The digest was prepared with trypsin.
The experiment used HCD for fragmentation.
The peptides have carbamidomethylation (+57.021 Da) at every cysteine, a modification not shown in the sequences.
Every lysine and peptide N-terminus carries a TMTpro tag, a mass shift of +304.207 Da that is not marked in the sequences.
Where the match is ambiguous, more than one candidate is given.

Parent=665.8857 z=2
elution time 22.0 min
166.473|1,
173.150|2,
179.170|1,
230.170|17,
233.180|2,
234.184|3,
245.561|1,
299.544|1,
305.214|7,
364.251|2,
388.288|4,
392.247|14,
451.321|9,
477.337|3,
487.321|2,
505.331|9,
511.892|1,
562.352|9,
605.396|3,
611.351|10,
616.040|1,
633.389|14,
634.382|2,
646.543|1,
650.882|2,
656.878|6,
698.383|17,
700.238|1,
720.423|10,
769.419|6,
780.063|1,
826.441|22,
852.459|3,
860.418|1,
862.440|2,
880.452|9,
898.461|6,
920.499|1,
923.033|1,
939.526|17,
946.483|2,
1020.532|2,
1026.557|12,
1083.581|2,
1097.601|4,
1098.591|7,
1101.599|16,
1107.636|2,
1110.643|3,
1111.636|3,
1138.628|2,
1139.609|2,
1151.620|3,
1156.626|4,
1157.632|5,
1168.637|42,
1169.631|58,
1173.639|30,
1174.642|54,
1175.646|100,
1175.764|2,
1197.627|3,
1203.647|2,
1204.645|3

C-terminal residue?
K (lysine).

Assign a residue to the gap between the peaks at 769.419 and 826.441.
The distance between the peaks is 57.022, which fits the residue mass of glycine (G), 57.021.

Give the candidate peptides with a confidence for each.
SLGASCK
Conf.: confident

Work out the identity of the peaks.
451.321: y1, 611.351: y2, 698.383: y3, 769.419: y4, 826.441: y5, 939.526: y6, 392.247: b1, 505.331: b2, 562.352: b3, 633.389: b4, 720.423: b5, 880.452: b6, 487.321: b2-18, 862.440: b6-18, 364.251: a1, 477.337: a2, 605.396: a4, 852.459: a6, 656.878: precursor-18^2, 305.214: whole tag

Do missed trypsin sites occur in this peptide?
No site was missed.